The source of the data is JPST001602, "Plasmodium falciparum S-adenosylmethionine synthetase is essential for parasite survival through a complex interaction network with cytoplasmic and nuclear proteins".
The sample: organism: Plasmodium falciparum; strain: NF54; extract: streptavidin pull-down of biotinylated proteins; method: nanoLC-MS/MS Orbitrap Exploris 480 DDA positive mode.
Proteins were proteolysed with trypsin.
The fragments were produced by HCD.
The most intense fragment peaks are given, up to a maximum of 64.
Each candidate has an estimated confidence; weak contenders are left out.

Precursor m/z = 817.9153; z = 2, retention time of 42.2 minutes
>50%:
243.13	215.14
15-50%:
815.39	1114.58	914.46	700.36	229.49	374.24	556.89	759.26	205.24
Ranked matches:
  IEFMSIVDYYGGLK - 0.90
PTMs: none | Molecular formula: C77H115N15O22S | Cleavages seen: 6 of 13
Peak assignments: a(2) 215.14, b(2) 243.13, y(4) 374.24, y(6) 700.36, y(7) 815.39, y(8) 914.46, y(10) 1114.58